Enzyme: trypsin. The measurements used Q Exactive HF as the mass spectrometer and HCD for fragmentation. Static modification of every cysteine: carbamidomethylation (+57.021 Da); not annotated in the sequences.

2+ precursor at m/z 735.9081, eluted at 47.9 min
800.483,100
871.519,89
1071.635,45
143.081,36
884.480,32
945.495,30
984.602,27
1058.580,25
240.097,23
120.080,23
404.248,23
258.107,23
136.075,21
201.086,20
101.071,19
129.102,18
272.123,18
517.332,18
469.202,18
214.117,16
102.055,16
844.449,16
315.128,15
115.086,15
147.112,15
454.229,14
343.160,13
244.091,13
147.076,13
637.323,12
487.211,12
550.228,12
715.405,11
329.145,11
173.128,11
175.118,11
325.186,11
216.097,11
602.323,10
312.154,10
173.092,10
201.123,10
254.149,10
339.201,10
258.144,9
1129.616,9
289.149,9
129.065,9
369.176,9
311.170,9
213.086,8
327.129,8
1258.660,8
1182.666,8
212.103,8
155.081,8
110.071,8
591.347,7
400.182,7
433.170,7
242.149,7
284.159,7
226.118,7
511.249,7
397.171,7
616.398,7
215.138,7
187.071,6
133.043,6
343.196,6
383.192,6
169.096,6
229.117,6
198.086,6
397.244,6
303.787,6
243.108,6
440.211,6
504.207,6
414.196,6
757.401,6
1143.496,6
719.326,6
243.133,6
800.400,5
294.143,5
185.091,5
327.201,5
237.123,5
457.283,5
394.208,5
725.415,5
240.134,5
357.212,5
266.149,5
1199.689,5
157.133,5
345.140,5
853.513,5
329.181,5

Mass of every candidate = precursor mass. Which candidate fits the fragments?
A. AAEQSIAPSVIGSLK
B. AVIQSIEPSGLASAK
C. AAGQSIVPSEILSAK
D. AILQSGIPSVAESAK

A: AAEQSIAPSVIGSLK.

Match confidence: confident
Marked peaks: y8 = 800.483, y9 = 871.519, y11 = 1071.635, b2 = 143.081, y10 = 984.602, y4 = 404.248, Q immonium = 101.071, y1-18 = 129.102, b3 = 272.123, y5 = 517.332, b5-18 = 469.202, E immonium = 102.055, a2 = 115.086, y1 = 147.112, b5 = 487.211, internal-AEQ = 329.145, internal-IGS = 258.144, internal-QSI-18 = 311.170, internal-EQS-18 = 327.129, y12-17 = 1182.666, y12-18^2 = 591.347, b4 = 400.182, internal-PSV = 284.159, y6 = 616.398, internal-PSVI = 397.244, internal-IGS-18 = 240.134, internal-SVIG = 357.212, internal-PSV-18 = 266.149, y12 = 1199.689, internal-EQS = 345.140, y9-18 = 853.513, internal-QSI = 329.181